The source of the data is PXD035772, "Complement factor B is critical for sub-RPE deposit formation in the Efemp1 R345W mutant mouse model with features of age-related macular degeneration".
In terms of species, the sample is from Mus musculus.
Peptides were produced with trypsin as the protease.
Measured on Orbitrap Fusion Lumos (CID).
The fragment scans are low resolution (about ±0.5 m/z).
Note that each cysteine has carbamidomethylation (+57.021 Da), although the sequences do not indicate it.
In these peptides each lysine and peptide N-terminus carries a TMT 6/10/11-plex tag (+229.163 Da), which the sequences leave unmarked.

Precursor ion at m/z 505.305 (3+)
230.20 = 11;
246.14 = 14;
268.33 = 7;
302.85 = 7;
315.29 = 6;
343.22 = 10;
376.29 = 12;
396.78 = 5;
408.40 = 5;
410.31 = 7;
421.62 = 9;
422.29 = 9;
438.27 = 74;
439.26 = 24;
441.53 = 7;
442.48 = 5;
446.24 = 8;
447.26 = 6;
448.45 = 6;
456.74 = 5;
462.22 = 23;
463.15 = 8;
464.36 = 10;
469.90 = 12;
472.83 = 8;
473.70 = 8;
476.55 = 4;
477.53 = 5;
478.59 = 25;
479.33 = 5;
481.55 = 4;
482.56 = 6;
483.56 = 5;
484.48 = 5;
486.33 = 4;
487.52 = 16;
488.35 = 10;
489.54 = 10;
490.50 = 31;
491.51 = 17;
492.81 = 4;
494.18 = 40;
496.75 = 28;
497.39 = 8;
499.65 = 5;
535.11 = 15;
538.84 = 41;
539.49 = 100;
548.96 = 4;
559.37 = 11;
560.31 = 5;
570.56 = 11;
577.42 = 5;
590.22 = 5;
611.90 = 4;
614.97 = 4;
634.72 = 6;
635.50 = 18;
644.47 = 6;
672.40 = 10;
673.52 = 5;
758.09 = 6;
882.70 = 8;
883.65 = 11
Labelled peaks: y2+ at 246.14, y4+ at 446.24, y5+ at 559.37, y6+ at 672.40, y9++ at 490.50, y10++ at 538.84, b2+ at 438.27, b6++ at 421.62, b7++ at 478.59, b8++ at 535.11, b9++ at 570.56, a2+ at 410.31, b2+ 13C at 439.26, y5+ 13C at 560.31, y6+ 13C at 673.52
Interpretation: AHPPPLLLAEAR (0.95)
Modifications: only the fixed ones; Chemical formula: C67[13C]4H117N18[15N]O17; Calculated mass: 1512.8979 Da; Cleavages seen: 7 of 11; Protein match: Protein cordon-bleu (Cobl, Q5NBX1); Organism: Mus musculus; Neutral mass: 1512.893 Da